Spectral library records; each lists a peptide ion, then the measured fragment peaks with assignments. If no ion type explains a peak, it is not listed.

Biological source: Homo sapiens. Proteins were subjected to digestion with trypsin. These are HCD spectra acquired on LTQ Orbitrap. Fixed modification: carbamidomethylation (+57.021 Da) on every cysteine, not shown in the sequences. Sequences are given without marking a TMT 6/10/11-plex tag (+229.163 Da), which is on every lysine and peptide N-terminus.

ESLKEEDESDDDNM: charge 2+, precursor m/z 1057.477
(230.170, 32) cleaved tag
(247.075, 4) y2-NH3
(331.218, 4) a1
(359.213, 12) b1
(446.244, 8) b2
(559.327, 8) b3
(645.352, 100) b7++
(709.874, 25) b8++
(753.389, 5) b9++
(801.899, 4) b10-H2O++
(810.902, 45) b10++
(868.417, 48) b11++
(916.588, 4) b4
(916.925, 4) b12-H2O++
(925.929, 92) b12++
(973.942, 3) b13-H2O++
(974.438, 15) b13-NH3++
(982.949, 30) b13++
(1048.466, 20) prec-H2O++
(1174.670, 4) b6
(1289.704, 5) b7
(1418.751, 5) b8
Certainty: 99%

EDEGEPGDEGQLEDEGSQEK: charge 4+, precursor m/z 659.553
(102.055, 14) immonium E
(230.170, 23) cleaved tag
(270.108, 23) int. PGD
(302.097, 7) int. DEG
(308.186, 9) y3-H2O++
(359.212, 6) b1
(376.275, 60) y1
(399.150, 13) int. EPGD
(474.240, 18) b2
(487.307, 10) y2-H2O
(505.317, 50) y2
(584.230, 16) int. PGDEGQ
(603.279, 15) b3
(616.353, 14) y3-NH3
(633.375, 18) y3
(720.406, 10) y4
(761.349, 31) a5
(777.430, 14) y5
(789.345, 100) b5
(1021.502, 8) y7
(1058.449, 8) b8
(1150.542, 6) y8
Certainty: 99%

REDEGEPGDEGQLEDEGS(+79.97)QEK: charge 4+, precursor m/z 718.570
(101.070, 7) immonium Q
(102.055, 12) immonium E
(186.087, 6) int. GQ
(187.071, 7) int. EG
(217.081, 5) int. ED-CO
(227.066, 5) int. ED-H2O
(230.170, 19) cleaved tag
(243.133, 7) int. LE
(245.077, 12) int. ED
(270.107, 6) int. PGD
(315.674, 7) b3++
(358.160, 7) int. LED
(376.275, 64) y1
(380.214, 24) y5-H3PO4++
(473.227, 34) b6++
(487.306, 11) y2-H2O
(502.247, 6) y7-H3PO4++
(505.318, 44) y2
(521.753, 5) b7++
(550.264, 7) b8++
(584.230, 6) int. PGDEGQ
(607.777, 76) b9++
(616.350, 14) y3-NH3
(630.339, 12) b3
(633.376, 7) y3
(672.299, 50) b10++
(700.808, 25) b11++
(702.398, 10) y4-H3PO4
(756.332, 7) b12-NH3++
(759.421, 35) y5-H3PO4
(764.838, 100) b12++
(821.380, 20) b13++
(885.902, 18) b14++
(888.459, 12) y6-H3PO4
(928.419, 7) b6-NH3
(934.414, 6) b15-H2O++
(943.414, 26) b15++
(945.446, 22) b6
(1003.486, 17) y7-H3PO4
(1007.933, 7) b16++
(1132.530, 7) y8-H3PO4
Certainty: 99%

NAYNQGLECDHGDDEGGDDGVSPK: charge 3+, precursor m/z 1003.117
(110.071, 28) immonium H
(230.170, 32) cleaved tag
(344.213, 18) b1
(376.275, 28) y1
(387.255, 5) a2
(415.250, 23) b2
(425.141, 5) int. DHGD
(473.328, 100) y2
(560.360, 61) y3
(578.312, 17) b3
(692.355, 23) b4
(716.449, 52) y5
(766.341, 24) b11++
(792.422, 5) a5
(794.850, 13) b12++
(807.366, 19) y14++
(820.416, 25) b5
(831.474, 25) y6
(852.366, 20) b13++
(877.434, 29) b6
(901.361, 4) b14-NH3++
(909.878, 41) b14++
(944.893, 5) y16++
(946.498, 9) y7
(962.524, 5) a7
(974.403, 17) b15++
(990.516, 27) b7
(997.119, 18) prec-H2O+++
(997.444, 49) prec-NH3+++
(1060.546, 27) y9
(1088.935, 13) b18++
(1094.468, 4) y19++
(1119.559, 30) b8
(1137.941, 10) b19-NH3++
(1146.451, 21) b19++
(1174.956, 5) b20++
(1189.583, 15) y10
(1279.593, 5) b9
(1304.614, 12) y11
(1394.622, 24) b10
(1476.659, 16) y13
Certainty: 99%

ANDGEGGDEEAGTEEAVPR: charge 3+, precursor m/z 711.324
(102.054, 41) immonium E
(175.118, 46) y1
(230.078, 10) int. GGD
(230.113, 16) int. AGT
(230.170, 50) cleaved tag
(255.145, 28) y2-NH3
(272.172, 100) y2
(302.098, 11) int. DGE
(371.238, 12) y3
(442.278, 29) y4
(530.276, 32) b3
(571.318, 44) y5
(587.296, 26) b4
(700.358, 31) y6
(716.340, 82) b5
(773.358, 16) b6
(801.404, 30) y7
(830.385, 36) b7
(858.430, 99) y8
(929.464, 70) y9
(945.411, 78) b8
(1058.508, 16) y10
(1074.456, 14) b9
(1203.494, 30) b10
(1274.527, 13) b11
Certainty: 99%